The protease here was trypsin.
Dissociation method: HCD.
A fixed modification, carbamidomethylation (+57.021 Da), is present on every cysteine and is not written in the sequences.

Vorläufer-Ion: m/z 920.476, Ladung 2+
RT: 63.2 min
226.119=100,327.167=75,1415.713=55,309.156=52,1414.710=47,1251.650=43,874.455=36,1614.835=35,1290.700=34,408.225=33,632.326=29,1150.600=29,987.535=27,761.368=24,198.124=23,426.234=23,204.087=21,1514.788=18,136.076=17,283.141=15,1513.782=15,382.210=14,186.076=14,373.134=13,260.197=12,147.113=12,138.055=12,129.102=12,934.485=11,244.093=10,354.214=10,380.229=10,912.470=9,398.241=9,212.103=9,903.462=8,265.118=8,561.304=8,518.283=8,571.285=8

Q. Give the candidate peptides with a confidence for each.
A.
1. PQTVYTYILENEELK	firm, 99%

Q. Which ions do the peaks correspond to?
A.
m/z 147.11: y1
m/z 260.20: y2
m/z 518.28: y4
m/z 632.33: y5
m/z 761.37: y6
m/z 874.46: y7
m/z 987.54: y8
m/z 1150.60: y9
m/z 1251.65: y10
m/z 1414.71: y11
m/z 1513.78: y12
m/z 1614.84: y13
m/z 226.12: b2
m/z 327.17: b3
m/z 426.23: b4
m/z 129.10: y1-H2O
m/z 309.16: b3-H2O
m/z 408.23: b4-H2O
m/z 571.29: b5-H2O
m/z 198.12: a2
m/z 398.24: a4
m/z 244.09: internal EN
m/z 265.12: internal YT
m/z 373.13: internal ENE
m/z 136.08: immonium Y
m/z 1415.71: y11 iso1
m/z 1514.79: y12 iso1

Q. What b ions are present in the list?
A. b2, b3 and b4.